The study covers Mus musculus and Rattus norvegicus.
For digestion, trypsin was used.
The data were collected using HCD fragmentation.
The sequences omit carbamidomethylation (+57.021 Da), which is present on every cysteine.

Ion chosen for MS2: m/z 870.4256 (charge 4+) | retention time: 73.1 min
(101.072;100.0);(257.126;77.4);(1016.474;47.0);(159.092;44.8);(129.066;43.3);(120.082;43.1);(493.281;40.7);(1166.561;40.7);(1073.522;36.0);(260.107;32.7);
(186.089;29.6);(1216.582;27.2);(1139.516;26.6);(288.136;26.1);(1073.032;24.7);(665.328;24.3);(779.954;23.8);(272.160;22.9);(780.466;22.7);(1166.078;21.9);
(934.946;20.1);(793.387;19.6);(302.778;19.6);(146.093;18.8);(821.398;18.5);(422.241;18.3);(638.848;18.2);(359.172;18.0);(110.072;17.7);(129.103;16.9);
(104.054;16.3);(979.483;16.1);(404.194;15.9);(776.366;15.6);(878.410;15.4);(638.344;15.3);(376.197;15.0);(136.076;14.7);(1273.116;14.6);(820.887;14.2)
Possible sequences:
1. AGQFTGLMQLTWLYLDHNHICSVQGDAFQK	almost certain, 99%
Modifications: only the fixed ones | Elemental formula: C156H232N42O45S2 | Precursor error: +3.9 ppm | Backbone bonds with an ion: 14 of 29 | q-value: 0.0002 | Stretches of unproven order: A1-G2, T5-Q9, T11-L13, L15-D16, H17-I20, S22-V23, G25-D26, F28-K30
Marked peaks: 101.07 = a2, 257.13 = b3, 1016.47 = y17^2+, 159.09 = Imm-W, 129.07 = b2, 120.08 = Imm-F, 493.28 = y4, 260.11 = int MQ, 186.09 = int GQ, 1216.58 = y20^2+, 1139.52 = y10, 288.14 = int TW, 665.33 = y6, 272.16 = int TGL, 934.95 = y16^2+, 793.39 = y7, 422.24 = y3, 110.07 = Imm-H, 129.10 = y1-H2O, 104.05 = Imm-M, 979.48 = y9, 404.19 = b4, 776.37 = y7-NH3, 376.20 = a4, 136.08 = Imm-Y, 1273.12 = y21^2+, 820.89 = y14^2+